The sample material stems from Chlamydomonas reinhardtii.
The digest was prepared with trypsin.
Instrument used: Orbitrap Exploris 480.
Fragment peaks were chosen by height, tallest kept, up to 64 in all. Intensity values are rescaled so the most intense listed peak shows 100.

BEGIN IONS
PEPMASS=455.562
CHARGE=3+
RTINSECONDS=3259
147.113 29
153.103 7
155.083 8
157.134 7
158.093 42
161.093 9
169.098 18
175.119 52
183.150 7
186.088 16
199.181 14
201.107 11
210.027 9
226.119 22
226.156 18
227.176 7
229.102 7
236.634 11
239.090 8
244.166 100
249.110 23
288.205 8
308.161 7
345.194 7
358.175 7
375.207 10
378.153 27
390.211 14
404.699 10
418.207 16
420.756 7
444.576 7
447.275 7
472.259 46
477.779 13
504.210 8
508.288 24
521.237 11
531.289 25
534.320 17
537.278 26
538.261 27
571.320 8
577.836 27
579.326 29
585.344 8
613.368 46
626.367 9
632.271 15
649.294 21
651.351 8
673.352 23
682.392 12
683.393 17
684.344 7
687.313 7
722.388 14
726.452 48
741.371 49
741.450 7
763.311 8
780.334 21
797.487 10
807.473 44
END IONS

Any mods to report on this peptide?
No, none.

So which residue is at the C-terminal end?
That is lysine (K).

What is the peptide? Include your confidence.
KDNYQMLPMPK (high)

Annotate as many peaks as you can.
y1 147.113, b2-H2O 226.119, y2-H2O 226.156, y4 2+ 236.634, y2 244.166, b3 358.175, y3 375.207, y4 472.259, b4-NH3 504.210, b4 521.237, y5 585.344, b5-NH3 632.271, b5 649.294, b6-NH3 763.311, b6 780.334

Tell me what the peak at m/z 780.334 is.
Assignment for m/z 780.334: b6, i.e. the first 6 residues (KDNYQM), charge 1+.

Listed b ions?
b3, b4, b5 and b6.